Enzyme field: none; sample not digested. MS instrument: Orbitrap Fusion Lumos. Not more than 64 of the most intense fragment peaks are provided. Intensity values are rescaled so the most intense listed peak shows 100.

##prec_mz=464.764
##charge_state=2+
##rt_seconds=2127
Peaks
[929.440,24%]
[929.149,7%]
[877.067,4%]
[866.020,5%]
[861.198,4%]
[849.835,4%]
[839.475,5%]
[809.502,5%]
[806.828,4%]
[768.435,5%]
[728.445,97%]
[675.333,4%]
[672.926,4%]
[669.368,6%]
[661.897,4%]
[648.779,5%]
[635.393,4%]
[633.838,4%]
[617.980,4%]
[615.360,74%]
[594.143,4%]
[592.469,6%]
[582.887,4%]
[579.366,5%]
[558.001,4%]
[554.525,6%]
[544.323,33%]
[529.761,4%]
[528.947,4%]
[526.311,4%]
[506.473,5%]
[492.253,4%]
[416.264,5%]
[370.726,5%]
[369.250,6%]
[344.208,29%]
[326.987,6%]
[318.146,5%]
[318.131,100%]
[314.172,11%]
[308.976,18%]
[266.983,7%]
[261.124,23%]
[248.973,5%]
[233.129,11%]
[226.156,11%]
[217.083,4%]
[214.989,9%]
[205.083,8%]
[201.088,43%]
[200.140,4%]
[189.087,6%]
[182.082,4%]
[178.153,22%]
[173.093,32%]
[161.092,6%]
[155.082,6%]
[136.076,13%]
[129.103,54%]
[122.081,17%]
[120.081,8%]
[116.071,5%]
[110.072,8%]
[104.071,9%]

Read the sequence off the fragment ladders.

The 2+ precursor ion, m/z 464.764, has neutral mass 927.513 Da.

y ions: C-terminus first, starting mass water plus a proton (19.018):
y2 161.092: +142.074 = a gap consistent with A + A
y4 416.264: +255.172 = possibly R + V
y5 544.323: +128.059 = Q
y6 615.360: +71.037 = A
y7 728.445: +113.085 = L/I
Interval from the last y ion to the full peptide (MH+): 200.08 = possibly A + E, or C + P

b series, reading in from the N-terminus, initial value a proton (1.007):
b2 201.088: +200.081 = possibly A + E, or C + P
b3 314.172: +113.084 = L/I
b? 669.368: +355.196 = unidentified residues
b? 768.435: +99.067 = V
b? 839.475: +71.040 = A
Gap from the last b ion to MH+ - H2O: 71.04 = A

Between the cleavages of b 669.368 and y 416.264, by the precursor mass: 156.10 = R

Reading, N- to C-terminus: {200.081}LAQRVAA (unresolved stretches are given as masses). Any L could be I.

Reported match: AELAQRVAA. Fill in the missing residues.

Gap 200.081 -> AE (200.080)
The peptide's calculated mass is 927.514 Da.

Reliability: 0.99
Peak annotations:
161.092 y2
173.093 a2
201.088 b2
314.172 b3
416.264 y4
544.323 y5
615.360 y6
669.368 b6
728.445 y7
768.435 b7
839.475 b8